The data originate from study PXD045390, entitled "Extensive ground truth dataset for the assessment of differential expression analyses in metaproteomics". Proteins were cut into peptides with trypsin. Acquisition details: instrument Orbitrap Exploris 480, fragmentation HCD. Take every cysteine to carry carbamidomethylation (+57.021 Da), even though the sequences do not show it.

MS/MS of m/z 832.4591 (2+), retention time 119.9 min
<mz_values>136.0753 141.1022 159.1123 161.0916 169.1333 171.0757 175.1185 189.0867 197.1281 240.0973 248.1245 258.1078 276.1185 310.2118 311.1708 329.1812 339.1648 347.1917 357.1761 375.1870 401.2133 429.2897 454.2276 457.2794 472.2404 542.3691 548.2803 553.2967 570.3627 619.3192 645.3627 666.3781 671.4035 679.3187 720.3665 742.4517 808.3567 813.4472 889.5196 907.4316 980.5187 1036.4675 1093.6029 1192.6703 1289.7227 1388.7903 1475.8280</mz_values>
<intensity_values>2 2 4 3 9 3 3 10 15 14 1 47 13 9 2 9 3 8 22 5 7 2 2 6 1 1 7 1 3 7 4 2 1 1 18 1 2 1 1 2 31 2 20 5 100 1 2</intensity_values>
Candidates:
1) TSSVPVIFITAFPER - 99%
Formula: C78H122N18O22 | Theoretical neutral mass: 1662.8981 Da
Marked peaks: 161.0916 is a(2); 169.1333 is internal-VP-CO; 171.0757 is b(2)-H2O; 175.1185 is y(1); 189.0867 is b(2); 197.1281 is internal-VP; 248.1245 is a(3); 258.1078 is b(3)-H2O; 276.1185 is b(3); 310.2118 is internal-PVI; 347.1917 is a(4); 357.1761 is b(4)-H2O; 375.1870 is b(4); 401.2133 is y(3); 454.2276 is b(5)-H2O; 457.2794 is internal-PVIF; 472.2404 is b(5); 548.2803 is y(4); 553.2967 is b(6)-H2O; 570.3627 is internal-PVIFI; 619.3192 is y(5); 645.3627 is y(11)++; 666.3781 is b(7)-H2O; 720.3665 is y(6); 813.4472 is b(8)-H2O; 980.5187 is y(8); 1093.6029 is y(9); 1192.6703 is y(10); 1289.7227 is y(11); 1388.7903 is y(12); 1475.8280 is y(13)